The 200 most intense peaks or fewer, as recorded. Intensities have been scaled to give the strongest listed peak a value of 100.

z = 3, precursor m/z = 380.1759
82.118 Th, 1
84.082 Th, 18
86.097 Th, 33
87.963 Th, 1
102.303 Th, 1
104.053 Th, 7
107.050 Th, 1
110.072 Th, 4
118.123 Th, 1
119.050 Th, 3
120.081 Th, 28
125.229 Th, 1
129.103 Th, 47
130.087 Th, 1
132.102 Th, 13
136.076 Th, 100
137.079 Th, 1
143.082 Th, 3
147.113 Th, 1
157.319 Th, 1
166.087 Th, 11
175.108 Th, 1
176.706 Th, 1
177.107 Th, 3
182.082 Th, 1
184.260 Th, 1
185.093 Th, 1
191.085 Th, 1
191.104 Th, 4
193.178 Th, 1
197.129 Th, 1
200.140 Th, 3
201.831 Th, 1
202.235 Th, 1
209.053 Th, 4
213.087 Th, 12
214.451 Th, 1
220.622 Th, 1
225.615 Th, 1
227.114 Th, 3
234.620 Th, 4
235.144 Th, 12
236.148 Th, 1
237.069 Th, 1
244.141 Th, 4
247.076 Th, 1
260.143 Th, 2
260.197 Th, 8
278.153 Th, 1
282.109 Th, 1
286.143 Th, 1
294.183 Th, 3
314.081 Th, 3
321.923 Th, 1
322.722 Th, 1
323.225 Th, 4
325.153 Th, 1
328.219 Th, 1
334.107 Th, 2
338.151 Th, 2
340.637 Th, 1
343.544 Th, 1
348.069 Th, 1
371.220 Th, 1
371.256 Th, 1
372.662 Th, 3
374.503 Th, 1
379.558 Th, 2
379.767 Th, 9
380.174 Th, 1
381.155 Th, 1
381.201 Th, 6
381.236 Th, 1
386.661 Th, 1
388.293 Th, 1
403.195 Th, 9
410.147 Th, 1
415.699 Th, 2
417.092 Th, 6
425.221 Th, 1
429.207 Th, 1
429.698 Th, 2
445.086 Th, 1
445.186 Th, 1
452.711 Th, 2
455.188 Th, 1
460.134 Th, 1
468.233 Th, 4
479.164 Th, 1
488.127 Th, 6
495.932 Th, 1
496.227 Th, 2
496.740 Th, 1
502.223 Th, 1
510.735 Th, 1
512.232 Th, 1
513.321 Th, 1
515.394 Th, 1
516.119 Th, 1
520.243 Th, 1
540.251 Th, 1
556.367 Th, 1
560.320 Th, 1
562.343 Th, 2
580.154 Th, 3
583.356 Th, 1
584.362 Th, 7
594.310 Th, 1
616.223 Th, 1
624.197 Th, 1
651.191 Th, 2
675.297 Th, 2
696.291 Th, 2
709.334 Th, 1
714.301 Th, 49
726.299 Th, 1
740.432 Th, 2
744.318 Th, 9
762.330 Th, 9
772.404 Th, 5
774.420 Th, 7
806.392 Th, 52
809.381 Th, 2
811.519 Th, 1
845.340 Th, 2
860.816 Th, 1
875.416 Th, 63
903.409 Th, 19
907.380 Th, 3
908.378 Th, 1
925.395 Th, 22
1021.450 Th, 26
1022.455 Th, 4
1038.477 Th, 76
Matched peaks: 84.082 = imm. K-NH3, 104.053 = imm. M, 110.072 = imm. H, 120.081 = imm. F, 166.087 = y1+, 191.104 = b3++, 225.615 = b4-H2O++, 227.114 = b2-NH3+, 234.620 = b4++, 244.141 = b2+, 294.183 = y2+, 374.503 = precursor-NH3+++, 380.174 = precursor+++, 425.221 = y3+, 468.233 = b4+, 540.251 = y4+, 696.291 = b6-H2O+, 714.301 = b6+, 845.340 = b7+
Top candidate: SRHSMDMKF (99%)
Theoretical neutral mass: 1137.5059 Da
Matched intensity: 18%
Cleavages seen: 7 of 8
Taxon: Homo sapiens
Measured neutral mass: 1137.506 Da
Order not shown by the fragments: S1-R2

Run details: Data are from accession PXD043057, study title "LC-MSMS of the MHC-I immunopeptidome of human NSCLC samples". The sample originates from Homo sapiens. Sample conditions: material: lung tumor tissue; clinical group: non-small cell lung carcinoma; extract: MHC class I immunoprecipitation (W6/32), eluted peptides. There was no protease digestion in this experiment. Spectra were acquired on orbitrap.